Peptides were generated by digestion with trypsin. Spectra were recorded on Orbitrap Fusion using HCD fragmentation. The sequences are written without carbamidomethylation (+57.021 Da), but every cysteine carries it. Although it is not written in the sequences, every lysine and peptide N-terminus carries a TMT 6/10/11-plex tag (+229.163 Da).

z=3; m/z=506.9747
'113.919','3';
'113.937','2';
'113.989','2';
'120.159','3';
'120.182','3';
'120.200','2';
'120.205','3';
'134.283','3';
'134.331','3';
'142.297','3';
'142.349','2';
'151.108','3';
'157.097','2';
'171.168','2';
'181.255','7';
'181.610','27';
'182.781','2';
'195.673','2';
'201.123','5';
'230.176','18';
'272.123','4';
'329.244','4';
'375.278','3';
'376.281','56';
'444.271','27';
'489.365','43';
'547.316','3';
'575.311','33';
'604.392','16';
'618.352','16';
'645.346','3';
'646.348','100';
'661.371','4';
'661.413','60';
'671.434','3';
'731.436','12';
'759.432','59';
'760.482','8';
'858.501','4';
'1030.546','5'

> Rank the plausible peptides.
VDMALVGDIK
P(correct): 0.99

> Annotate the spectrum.
157.097: int VG
329.244: b1
376.281: y1
444.271: b2
489.365: y2
547.316: a3
575.311: b3
604.392: y3
618.352: a4
646.348: b4
661.413: y4
731.436: a5
759.432: b5
760.482: y5
858.501: b6
1030.546: b8

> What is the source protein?
Pyruvate dehydrogenase [ubiquinone] (poxB, P07003), residues 304 to 313.

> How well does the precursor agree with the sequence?
The theoretical m/z is 506.9704, which gives an error of +8.5 ppm.

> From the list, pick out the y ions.
y1, y2, y3, y4 and y5.

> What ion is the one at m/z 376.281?
m/z 376.281: y1, the last residue (K), charge 1+.